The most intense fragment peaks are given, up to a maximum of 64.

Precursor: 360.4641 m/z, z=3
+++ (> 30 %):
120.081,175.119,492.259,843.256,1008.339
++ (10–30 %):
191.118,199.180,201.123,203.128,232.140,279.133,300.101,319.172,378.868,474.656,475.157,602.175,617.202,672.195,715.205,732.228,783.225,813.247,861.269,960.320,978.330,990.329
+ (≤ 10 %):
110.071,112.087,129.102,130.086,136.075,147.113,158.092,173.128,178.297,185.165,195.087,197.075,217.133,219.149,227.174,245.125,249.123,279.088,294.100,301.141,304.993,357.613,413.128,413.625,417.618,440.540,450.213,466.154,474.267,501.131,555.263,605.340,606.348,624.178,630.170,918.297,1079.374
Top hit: AFEDEMSGR + a calcium ion in place of two protons (+37.947 Da) (site open) (90%)
Protein: Spectrin beta chain, non-erythrocytic 1 (SPTBN1, Q01082)
Location: 682-690
Labelled peaks: 112.087 -> imm(R-NH3); 120.081 -> imm(F); 158.092 -> y1-NH3; 175.119 -> y1; 191.118 -> a2; 232.140 -> y2; 300.101 -> y5-H2O^2; 319.172 -> y3; 357.613 -> y6-H2O^2; 450.213 -> y4; 602.175 -> a5; 617.202 -> y5; 630.170 -> b5; 715.205 -> y6-NH3; 732.228 -> y6; 843.256 -> y7-H2O; 861.269 -> y7; 990.329 -> y8-H2O; 1008.339 -> y8; 1079.374 -> precursor

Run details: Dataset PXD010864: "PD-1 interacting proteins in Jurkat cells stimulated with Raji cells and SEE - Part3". The sample comes from Homo sapiens. Enzymatic digestion was performed using trypsin. The spectra were recorded on Orbitrap Fusion Lumos. The peak lists were processed by MaxQuant, which moves fragments of known charge to their 1+ m/z.